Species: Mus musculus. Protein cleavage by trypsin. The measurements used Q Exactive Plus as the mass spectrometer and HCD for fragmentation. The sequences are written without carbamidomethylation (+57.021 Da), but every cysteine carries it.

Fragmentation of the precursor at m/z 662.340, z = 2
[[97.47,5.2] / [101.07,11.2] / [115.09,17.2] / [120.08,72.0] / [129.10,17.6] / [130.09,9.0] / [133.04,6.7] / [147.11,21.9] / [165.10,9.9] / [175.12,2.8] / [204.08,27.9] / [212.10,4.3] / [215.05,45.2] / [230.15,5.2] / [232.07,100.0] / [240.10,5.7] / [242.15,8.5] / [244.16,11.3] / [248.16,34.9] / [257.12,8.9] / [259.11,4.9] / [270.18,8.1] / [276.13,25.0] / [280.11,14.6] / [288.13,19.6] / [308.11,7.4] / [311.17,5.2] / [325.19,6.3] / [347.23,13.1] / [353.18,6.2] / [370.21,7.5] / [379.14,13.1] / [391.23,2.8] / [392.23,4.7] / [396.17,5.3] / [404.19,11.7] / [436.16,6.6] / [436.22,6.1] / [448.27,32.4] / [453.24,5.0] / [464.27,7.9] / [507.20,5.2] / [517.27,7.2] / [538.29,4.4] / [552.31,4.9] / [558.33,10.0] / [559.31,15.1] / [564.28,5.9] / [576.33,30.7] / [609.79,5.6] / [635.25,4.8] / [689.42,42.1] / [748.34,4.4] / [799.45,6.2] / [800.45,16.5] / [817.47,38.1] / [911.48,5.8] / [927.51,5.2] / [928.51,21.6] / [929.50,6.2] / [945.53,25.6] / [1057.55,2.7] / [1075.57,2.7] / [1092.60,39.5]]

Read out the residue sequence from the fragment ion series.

The uncharged mass of the precursor at m/z 662.340 (2+) is 1322.665 Da.

y series read C-terminus first; origin at water plus a proton (19.018):
y1 147.11: +128.09 = K
y2 248.16: +101.05 = T
y3 347.23: +99.07 = V
y4 448.27: +101.04 = T
y5 576.33: +128.06 = Q
y6 689.42: +113.09 = L/I
y7 817.47: +128.05 = Q
y8 945.53: +128.06 = Q
y9 1092.60: +147.07 = F
From the last y ion to the whole peptide (MH+): 231.07 = a gap consistent with A + C(+57.02)

We read the b series from the N-terminus, starting from a proton (1.007):
b2 232.07: +231.06 = a gap consistent with A + C(+57.02)
b3 379.14: +147.07 = F
b4 507.20: +128.06 = Q
b6 748.34: +241.14 = a gap consistent with L/I + Q

What the steps support is <231.06>FQQLQTVTK; they leave the rest open. Leu and Ile weigh the same, so both are written L.

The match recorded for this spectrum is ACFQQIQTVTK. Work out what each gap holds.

231.06 = AC[Carbamidomethyl] (calculated 231.068)
Its calculated mass is 1322.665 Da, and the precursor gives 1322.665.

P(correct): 99%
Interpreted peaks: 101.07 (Imm-Q) | 120.08 (Imm-F) | 129.10 (y1-18) | 130.09 (y1-17) | 133.04 (Imm-C(cam)) | 147.11 (y1) | 204.08 (a2) | 230.15 (y2-18) | 232.07 (b2) | 242.15 (int(QI)) | 248.16 (y2) | 257.12 (int(QQ)) | 276.13 (int(FQ)) | 280.11 (int(CF-28)) | 308.11 (int(CF)) | 347.23 (y3) | 370.21 (int(QQI)) | 379.14 (b3) | 404.19 (int(FQQ)) | 436.16 (int(CFQ)) | 448.27 (y4) | 464.27 (y8-18^2+) | 507.20 (b4) | 517.27 (int(FQQI)) | 538.29 (y9-17^2+) | 558.33 (y5-18) | 559.31 (y5-17) | 576.33 (y5) | 689.42 (y6) | 748.34 (b6) | 800.45 (y7-17) | 817.47 (y7) | 928.51 (y8-17) | 945.53 (y8) | 1075.57 (y9-17) | 1092.60 (y9)